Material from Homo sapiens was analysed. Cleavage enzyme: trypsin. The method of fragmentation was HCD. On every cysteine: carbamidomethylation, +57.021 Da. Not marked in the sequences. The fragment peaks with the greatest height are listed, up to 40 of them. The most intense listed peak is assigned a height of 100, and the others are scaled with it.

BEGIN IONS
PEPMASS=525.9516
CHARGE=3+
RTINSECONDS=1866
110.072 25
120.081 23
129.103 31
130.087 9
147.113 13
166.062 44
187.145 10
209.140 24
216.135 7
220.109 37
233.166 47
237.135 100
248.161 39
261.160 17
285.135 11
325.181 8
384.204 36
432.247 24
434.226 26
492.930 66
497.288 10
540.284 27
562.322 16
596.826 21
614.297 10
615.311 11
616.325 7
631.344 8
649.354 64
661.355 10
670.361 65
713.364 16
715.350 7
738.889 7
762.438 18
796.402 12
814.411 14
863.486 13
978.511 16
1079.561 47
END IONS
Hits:
- VHFITDTLSKGETK | 99%
Molecular formula: C70H114N18O23
Bonds covered: 12 of 13
Protein match: DNA polymerase beta (POLB, P06746)
Position in protein: 221-234
Precursor neutral mass: 1574.833 Da
Residues the ladder does not order: G11-E12
Ion assignments:
110.072	imm H
120.081	imm F
129.103	y_1-H2O+
130.087	y_1-NH3+
147.113	y_1+
209.140	a_2+
216.135	internal SK
233.166	internal FI-CO
237.135	b_2+
248.161	y_2+
261.160	internal FI
285.135	internal HF
325.181	y_6++
384.204	b_3+
432.247	y_8++
434.226	y_4+
492.930	y_13+++
497.288	b_4+
540.284	y_10++
562.322	y_5+
596.826	y_11++
631.344	y_6-H2O+
649.354	y_6+
661.355	y_12-H2O++
670.361	y_12++
713.364	b_6+
738.889	y_13++
762.438	y_7+
796.402	b_7-H2O+
814.411	b_7+
863.486	y_8+
978.511	y_9+
1079.561	y_10+